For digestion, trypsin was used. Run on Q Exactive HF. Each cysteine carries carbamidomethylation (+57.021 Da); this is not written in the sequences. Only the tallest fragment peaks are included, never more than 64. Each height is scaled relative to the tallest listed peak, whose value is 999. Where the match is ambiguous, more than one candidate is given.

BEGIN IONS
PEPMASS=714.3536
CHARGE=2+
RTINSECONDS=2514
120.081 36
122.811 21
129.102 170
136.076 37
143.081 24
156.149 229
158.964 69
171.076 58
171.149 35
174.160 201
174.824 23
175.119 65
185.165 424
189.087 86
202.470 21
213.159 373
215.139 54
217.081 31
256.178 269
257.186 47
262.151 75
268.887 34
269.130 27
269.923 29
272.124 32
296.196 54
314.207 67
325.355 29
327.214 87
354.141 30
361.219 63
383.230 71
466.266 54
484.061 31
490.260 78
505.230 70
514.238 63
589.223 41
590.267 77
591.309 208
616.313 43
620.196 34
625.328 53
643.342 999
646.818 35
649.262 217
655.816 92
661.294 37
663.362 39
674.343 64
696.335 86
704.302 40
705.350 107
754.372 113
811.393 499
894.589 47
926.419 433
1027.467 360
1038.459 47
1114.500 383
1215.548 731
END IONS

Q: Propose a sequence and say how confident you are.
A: VLTSTDGYTEVSR
Estimated confidence: almost certain, 99%

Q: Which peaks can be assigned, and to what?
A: 136.076: Imm-Y | 171.076: TS-H2O internal | 175.119: y1 | 185.165: a2 | 189.087: TS internal | 213.159: b2 | 215.139: LT internal | 217.081: TD internal | 262.151: y2 | 296.196: b3-H2O | 314.207: b3 | 361.219: y3 | 383.230: b4-H2O | 490.260: y4 | 505.230: y9-H2O++ | 514.238: y9++ | 591.309: y5 | 655.816: y12-H2O++ | 705.350: precursor-H2O++ | 754.372: y6 | 811.393: y7 | 926.419: y8 | 1027.467: y9 | 1114.500: y10 | 1215.548: y11

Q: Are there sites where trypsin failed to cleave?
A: None.

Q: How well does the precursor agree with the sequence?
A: -0.9 ppm, based on a calculated m/z of 714.3543.

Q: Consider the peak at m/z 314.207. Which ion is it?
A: That peak, m/z 314.207, is b3: the first 3 residues (VLT), charge 1+.